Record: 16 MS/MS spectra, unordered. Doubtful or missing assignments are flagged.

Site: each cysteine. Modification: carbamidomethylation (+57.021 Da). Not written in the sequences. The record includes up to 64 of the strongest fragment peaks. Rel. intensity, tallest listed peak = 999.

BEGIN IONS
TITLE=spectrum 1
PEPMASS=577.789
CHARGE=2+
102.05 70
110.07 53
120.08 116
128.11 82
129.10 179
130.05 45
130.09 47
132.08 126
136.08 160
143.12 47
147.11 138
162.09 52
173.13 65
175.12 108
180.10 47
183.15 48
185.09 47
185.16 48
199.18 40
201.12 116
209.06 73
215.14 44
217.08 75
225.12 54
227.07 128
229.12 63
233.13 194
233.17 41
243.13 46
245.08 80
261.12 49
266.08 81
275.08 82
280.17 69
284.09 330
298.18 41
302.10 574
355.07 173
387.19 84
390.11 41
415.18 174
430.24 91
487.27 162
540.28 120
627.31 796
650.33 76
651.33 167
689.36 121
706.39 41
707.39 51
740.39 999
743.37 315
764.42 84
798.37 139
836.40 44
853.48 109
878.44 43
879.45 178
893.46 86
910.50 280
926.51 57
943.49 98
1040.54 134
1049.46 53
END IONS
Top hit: (+42.01)-DSGLISYTTR, good, 85%; else other, speculative, 15%
Monoisotopic mass: 1153.5615 Da
Matched peaks:
130.05,a1+
136.08,immonium Y
173.13,internal IS-CO
175.12,y1+
201.12,internal IS
217.08,a2+
227.07,b2-H2O+
245.08,b2+
284.09,b3-H2O+
302.10,b3+
387.19,a4+
415.18,b4+
540.28,y4+
627.31,y5+
740.39,y6+
853.48,y7+
910.50,y8+

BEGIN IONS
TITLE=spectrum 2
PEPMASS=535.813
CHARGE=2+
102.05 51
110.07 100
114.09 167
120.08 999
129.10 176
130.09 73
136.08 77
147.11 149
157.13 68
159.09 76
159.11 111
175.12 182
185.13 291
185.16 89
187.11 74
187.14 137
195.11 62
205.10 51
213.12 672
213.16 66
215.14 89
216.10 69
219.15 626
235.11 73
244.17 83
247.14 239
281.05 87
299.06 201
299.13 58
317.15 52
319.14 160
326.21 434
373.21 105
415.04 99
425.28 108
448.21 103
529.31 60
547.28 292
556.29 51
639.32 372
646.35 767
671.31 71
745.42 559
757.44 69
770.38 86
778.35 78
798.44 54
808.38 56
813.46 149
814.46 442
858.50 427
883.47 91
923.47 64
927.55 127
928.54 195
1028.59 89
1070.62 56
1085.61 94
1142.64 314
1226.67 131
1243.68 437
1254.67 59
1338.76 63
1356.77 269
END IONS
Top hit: (+42.01)-VALVVVTGDR, good, 85%; else other, speculative, 15%
Monoisotopic mass: 1069.6132 Da
Matched peaks:
114.09,a1+
175.12,y1+
185.13,a2+
195.11,b2-H2O+
213.12,b2+
326.21,b3+
425.28,b4+
448.21,y4+
547.28,y5+
646.35,y6+
745.42,y7+
858.50,y8+
1070.62,parent+

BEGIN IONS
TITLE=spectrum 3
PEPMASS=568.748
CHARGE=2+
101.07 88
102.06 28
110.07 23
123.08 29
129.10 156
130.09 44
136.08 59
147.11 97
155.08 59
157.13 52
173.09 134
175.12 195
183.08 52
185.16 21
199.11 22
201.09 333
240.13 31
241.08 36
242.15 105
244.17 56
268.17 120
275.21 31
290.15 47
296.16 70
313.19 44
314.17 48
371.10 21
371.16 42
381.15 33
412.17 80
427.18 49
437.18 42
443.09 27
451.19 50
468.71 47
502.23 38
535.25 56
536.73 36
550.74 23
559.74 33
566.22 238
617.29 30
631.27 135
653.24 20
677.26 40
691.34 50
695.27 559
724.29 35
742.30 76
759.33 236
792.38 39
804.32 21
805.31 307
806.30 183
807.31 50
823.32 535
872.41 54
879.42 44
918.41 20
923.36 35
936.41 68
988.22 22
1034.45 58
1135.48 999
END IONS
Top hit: EAIQEQ(+0.98)M(+15.99)DR, firm, 99%
Monoisotopic mass: 1135.4816 Da
Matched peaks:
101.07,immonium Q
102.06,a1+
173.09,a2+
175.12,y1+
183.08,b2-H2O+
201.09,b2+
242.15,internal IQ
290.15,y2+
296.16,b3-H2O+
313.19,internal AIQ
314.17,b3+
412.17,y6++
437.18,y3+
468.71,y7++
502.23,y4-CH4SO+
559.74,parent-H2O++
566.22,y4+
631.27,y5-CH4SO+
677.26,y5-H2O+
695.27,y5+
759.33,y6-CH4SO+
805.31,y6-H2O+
806.30,y6-NH3+
823.32,y6+
872.41,y7-CH4SO+
936.41,y7+

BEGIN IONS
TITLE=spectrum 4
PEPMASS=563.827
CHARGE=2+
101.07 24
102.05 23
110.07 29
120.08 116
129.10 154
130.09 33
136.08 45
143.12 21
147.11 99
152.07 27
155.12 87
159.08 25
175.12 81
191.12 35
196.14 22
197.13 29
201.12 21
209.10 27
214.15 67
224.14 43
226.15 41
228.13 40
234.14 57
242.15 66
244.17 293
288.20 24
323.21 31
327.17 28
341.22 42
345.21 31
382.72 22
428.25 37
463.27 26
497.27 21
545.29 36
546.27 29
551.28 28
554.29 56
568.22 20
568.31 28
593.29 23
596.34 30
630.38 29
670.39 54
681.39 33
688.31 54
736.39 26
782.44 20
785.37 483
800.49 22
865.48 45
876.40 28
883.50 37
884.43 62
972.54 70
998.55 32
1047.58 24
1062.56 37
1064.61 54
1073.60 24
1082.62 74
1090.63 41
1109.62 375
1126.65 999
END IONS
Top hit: unknown

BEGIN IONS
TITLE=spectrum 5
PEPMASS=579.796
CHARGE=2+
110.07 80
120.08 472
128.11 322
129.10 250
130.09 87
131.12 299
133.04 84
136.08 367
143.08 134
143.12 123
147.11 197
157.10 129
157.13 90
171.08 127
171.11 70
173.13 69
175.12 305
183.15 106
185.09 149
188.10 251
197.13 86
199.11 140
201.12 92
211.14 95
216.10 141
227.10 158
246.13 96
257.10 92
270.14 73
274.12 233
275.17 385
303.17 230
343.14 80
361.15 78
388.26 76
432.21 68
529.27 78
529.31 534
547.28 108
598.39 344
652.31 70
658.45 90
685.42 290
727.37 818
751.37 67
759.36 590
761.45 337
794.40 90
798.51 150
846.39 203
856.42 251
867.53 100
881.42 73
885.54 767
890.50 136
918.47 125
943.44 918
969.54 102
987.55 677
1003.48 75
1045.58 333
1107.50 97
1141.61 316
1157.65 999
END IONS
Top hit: (+42.01)-IFEPTPEGAR, good, 85%; else other, speculative, 15%
Monoisotopic mass: 1157.5717 Da
Matched peaks:
120.08,immonium F
128.11,a1+
175.12,y1+
275.17,a2+
303.17,b2+
432.21,b3+
529.27,b4+
727.37,b6+
856.42,b7+
1003.48,y9+

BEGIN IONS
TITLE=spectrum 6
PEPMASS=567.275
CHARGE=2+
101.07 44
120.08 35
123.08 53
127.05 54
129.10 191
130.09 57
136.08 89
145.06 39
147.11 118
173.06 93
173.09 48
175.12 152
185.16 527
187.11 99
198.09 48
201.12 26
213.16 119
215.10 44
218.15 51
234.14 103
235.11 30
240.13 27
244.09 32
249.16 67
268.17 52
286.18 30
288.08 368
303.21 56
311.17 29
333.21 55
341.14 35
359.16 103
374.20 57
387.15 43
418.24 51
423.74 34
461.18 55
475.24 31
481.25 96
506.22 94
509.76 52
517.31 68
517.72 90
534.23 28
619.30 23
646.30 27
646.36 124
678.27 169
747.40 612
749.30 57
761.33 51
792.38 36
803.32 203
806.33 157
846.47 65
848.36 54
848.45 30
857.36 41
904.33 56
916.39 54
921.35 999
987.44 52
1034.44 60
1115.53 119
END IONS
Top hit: N(+0.98)GDVTEVDRK, firm, 99%
Monoisotopic mass: 1132.5360 Da
Matched peaks:
129.10,y1-H2O+
130.09,y1-NH3+
145.06,a2+
147.11,y1+
173.06,b2+
288.08,b3+
303.21,y2+
359.16,a4+
374.20,y6++
387.15,b4+
418.24,y3+
423.74,y7++
481.25,y8++
509.76,y9++
517.31,y4+
747.40,y6+
846.47,y7+
987.44,b9+

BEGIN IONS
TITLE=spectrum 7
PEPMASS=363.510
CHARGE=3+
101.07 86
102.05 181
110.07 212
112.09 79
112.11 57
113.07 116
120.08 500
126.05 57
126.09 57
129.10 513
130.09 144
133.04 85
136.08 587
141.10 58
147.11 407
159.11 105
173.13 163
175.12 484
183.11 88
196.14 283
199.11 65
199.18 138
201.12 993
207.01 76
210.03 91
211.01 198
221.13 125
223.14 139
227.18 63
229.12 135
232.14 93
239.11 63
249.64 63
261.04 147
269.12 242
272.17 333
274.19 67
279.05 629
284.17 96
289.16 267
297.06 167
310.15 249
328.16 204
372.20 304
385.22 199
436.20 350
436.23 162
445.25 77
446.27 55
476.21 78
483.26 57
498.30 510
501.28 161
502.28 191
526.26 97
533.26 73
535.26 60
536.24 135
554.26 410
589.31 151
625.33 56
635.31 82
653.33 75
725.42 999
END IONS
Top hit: (+42.01)-ERPEVM(+15.99)NR, tentative, 50%; else other, tentative, 50%
Matched peaks:
102.05,immonium E
112.09,immonium R-NH3
175.12,y1+
289.16,y2+
310.15,b2-H2O+
328.16,b2+
372.20,y3-CH4SO+
436.20,y3+
526.26,a4+
535.26,y4+
536.24,b4-H2O+
554.26,b4+
625.33,a5+
635.31,b5-H2O+
653.33,b5+

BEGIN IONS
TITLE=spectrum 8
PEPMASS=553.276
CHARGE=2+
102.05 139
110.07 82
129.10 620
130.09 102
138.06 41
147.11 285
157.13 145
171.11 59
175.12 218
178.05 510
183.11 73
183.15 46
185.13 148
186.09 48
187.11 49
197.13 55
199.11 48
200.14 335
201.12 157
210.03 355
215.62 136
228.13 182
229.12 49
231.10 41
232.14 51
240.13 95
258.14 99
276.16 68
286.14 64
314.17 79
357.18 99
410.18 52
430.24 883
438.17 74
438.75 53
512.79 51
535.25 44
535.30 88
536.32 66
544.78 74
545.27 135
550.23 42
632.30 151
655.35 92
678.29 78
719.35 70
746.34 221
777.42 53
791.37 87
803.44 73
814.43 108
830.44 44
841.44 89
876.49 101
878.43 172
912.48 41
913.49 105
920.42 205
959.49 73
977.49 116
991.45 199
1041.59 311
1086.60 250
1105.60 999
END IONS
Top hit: IAEIQNECK picked at isotope +1, good, 85%; else other, speculative, 15%
Monoisotopic mass: 1103.5281 Da
Matched peaks:
102.05,immonium E
129.10,y1-H2O+
130.09,y1-NH3+
147.11,y1+
157.13,a2+
185.13,b2+
314.17,b3+
550.23,y4+
678.29,y5+
791.37,y6+
920.42,y7+
991.45,y8+

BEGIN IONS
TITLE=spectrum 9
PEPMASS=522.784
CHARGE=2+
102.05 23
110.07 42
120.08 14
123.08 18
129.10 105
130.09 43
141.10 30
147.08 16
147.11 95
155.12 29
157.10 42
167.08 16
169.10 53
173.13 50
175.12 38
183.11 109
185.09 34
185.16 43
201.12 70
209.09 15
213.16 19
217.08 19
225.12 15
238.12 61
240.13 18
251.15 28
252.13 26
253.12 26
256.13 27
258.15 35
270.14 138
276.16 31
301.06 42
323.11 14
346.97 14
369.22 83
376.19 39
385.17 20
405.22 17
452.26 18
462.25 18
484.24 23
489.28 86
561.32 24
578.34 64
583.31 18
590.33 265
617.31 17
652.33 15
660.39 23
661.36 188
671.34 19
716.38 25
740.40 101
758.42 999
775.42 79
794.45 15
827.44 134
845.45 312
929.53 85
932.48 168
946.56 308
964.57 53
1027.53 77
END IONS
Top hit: (+26.02)-DKDVVSVEK, speculative, 35%; else other, fair, 65%
Matched peaks:
102.05,immonium E
129.10,y1-H2O+
130.09,y1-NH3+
147.11,y1+
252.13,b2-H2O+
253.12,b2-NH3+
258.15,y2-H2O+
270.14,b2+
276.16,y2+
385.17,b3+
452.26,y8++
462.25,y4+
484.24,b4+
561.32,y5+
583.31,b5+
652.33,b6-H2O+
660.39,y6+
775.42,y7+

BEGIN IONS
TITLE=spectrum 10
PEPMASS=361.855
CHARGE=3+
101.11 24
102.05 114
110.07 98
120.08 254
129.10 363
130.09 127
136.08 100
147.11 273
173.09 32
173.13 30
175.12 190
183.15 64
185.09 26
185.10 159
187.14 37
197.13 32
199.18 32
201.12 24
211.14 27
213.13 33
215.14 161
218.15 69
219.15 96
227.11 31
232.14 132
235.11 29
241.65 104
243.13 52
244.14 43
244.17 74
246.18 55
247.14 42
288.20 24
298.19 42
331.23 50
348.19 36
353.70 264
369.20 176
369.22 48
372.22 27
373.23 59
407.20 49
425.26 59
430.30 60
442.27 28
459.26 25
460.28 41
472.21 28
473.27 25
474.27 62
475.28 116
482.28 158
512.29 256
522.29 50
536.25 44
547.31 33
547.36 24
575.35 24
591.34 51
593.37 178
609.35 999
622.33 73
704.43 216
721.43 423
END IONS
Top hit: SRYESEIAK picked at isotope +1, good, 90%
Monoisotopic mass: 1081.5404 Da
Matched peaks:
101.11,immonium K
102.05,immonium E
129.10,y1-H2O+
130.09,y1-NH3+
136.08,immonium Y
147.11,y1+
201.12,y2-NH3+
218.15,y2+
227.11,b2-NH3+
244.14,b2+
331.23,y3+
407.20,b3+
460.28,y4+
536.25,b4+
547.31,y5+

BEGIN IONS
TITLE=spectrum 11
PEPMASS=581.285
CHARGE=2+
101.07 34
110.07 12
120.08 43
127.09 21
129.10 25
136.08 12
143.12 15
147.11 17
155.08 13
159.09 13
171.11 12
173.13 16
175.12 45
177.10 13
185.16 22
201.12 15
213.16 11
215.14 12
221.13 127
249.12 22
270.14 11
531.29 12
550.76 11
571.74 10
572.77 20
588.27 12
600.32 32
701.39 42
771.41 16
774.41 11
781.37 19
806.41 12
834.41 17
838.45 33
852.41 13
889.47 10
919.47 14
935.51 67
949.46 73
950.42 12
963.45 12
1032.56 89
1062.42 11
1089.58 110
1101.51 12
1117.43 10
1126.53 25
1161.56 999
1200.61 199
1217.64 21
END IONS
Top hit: (+42.01)-RESESLWGR, tentative, 40%; else other, tentative, 60%
Matched peaks:
159.09,immonium W
175.12,y1+
572.77,parent-NH3++
600.32,y5-H2O+
834.41,y7+
963.45,y8+
1161.56,parent+

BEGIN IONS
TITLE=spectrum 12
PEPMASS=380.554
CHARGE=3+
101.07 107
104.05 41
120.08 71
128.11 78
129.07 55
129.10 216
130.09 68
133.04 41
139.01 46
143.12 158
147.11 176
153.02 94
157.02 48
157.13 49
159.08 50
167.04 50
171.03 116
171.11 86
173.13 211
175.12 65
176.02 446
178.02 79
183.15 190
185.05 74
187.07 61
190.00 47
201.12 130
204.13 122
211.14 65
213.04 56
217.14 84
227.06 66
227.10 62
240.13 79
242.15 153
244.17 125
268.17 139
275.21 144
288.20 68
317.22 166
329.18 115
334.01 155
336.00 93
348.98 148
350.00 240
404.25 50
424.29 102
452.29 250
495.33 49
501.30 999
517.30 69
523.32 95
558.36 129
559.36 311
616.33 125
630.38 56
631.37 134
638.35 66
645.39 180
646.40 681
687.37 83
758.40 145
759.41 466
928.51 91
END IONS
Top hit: QQVHLQSIGK picked at isotope +2, tentative, 40%; else QQVHIQSIGK picked at isotope +2, tentative, 40%; else other, speculative, 20%
These differ only by I and L, which have the same mass.
Matched peaks, assuming the first:
101.07,a1+
129.10,y1-H2O+
130.09,y1-NH3+
147.11,y1+
204.13,y2+
317.22,y3+
404.25,y4+
645.39,y6+
646.40,y6+ 13C

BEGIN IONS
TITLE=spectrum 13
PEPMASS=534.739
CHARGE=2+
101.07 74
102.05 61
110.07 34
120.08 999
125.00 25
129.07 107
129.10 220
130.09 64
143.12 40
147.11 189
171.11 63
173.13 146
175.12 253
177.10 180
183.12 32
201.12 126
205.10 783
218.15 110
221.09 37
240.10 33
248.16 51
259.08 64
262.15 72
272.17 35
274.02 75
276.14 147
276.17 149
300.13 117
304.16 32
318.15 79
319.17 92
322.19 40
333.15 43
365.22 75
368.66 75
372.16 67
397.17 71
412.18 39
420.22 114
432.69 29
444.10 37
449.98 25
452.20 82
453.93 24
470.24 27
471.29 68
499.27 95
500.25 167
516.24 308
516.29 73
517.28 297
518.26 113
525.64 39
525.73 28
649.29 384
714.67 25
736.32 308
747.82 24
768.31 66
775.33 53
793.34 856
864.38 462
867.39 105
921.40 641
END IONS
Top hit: FGAGSNN(+0.98)TGSR, tentative, 55%; else FGAGSN(+0.98)NTGSR, tentative, 40%
Positional isomers that this scan does not fully resolve.
Matched peaks, assuming the first:
101.07,internal GA-CO
120.08,immonium F
129.07,internal GA
175.12,y1+
177.10,a2+
205.10,b2+
262.15,y2+
276.14,b3+
319.17,y3+
333.15,b4+
368.66,y7++
397.17,y8++
420.22,y4+
432.69,y9++
452.20,y10-H2O++
525.73,parent-H2O++
649.29,y6+
736.32,y7+
775.33,y8-H2O+
793.34,y8+
864.38,y9+
921.40,y10+

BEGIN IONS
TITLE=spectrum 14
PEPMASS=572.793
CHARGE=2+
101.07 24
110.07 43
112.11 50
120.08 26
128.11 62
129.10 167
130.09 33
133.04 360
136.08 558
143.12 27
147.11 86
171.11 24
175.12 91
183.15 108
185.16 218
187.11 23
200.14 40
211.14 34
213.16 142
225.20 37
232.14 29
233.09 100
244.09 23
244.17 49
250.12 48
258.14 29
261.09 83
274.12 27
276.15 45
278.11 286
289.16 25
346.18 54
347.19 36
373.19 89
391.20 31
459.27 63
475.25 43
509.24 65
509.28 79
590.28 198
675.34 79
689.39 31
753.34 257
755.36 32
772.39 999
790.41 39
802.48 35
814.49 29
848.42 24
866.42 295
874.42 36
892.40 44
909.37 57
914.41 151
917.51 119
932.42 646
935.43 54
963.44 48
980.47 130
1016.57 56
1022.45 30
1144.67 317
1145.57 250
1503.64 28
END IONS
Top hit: VLCPTN(+0.98)NIGR, good, 95%
Monoisotopic mass: 1143.5706 Da
Matched peaks:
133.04,immonium C(cam)
175.12,y1+
185.16,a2+
213.16,b2+
232.14,y2+
373.19,b3+
459.27,y4+
675.34,y6+
755.36,y7-NH3+
772.39,y7+
914.41,y8-H2O+
932.42,y8+

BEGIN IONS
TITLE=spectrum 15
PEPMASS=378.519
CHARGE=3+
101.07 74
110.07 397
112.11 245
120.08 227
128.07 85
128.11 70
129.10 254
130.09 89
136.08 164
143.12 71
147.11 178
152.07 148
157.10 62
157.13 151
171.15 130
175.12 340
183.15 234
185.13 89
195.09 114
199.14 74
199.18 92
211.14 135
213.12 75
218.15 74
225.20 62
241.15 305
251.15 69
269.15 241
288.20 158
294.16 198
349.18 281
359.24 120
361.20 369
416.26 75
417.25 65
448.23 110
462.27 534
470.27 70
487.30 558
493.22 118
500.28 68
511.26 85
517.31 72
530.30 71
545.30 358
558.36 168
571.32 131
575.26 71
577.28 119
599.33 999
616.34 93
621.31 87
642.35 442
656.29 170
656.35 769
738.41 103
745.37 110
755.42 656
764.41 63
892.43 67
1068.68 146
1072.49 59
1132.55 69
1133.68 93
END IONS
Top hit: (+26.02)-TNFGIGHSM(+15.99)K, tentative, 40%; else other, tentative, 60%
Matched peaks:
110.07,immonium H
120.08,immonium F
128.07,b1+
129.10,y1-H2O+
130.09,y1-NH3+
147.11,y1+
511.26,y5-CH4SO+
575.26,y5+
745.37,y7+
892.43,y8+

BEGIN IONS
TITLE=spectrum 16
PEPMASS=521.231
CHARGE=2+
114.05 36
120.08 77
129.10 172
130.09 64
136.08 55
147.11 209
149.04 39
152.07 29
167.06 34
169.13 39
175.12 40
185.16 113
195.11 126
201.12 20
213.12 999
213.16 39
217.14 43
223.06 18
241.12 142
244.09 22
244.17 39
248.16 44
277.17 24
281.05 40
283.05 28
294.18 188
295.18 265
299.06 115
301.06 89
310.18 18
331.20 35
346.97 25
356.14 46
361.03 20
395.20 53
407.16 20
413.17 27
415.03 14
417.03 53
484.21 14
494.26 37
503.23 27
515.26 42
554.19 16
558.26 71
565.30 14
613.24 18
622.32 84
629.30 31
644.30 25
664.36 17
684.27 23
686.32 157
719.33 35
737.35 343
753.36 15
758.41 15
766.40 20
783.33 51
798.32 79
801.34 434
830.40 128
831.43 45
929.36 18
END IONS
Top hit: (+26.02)-DVDGAYM(+15.99)TK, fair, 80%; else other, speculative, 20%
Matched peaks:
114.05,a1+
129.10,y1-H2O+
130.09,y1-NH3+
136.08,immonium Y
147.11,y1+
213.12,a2+
241.12,b2+
244.09,internal DGA
248.16,y2+
331.20,y3-CH4SO+
356.14,b3+
395.20,y3+
407.16,internal DGAY
413.17,b4+
484.21,b5+
494.26,y4-CH4SO+
558.26,y4+
565.30,y5-CH4SO+
622.32,y6-CH4SO+
629.30,y5+
686.32,y6+
737.35,y7-CH4SO+
783.33,y7-H2O+
801.34,y7+

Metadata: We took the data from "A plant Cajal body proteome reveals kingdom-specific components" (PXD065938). Taxon: Nicotiana benthamiana. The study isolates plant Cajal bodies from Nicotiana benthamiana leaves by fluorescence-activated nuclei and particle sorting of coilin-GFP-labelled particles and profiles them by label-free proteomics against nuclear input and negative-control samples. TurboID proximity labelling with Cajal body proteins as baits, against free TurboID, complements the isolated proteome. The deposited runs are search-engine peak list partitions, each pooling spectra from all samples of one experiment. The digest was prepared with trypsin. Note that fragments of known charge are reported as if singly charged.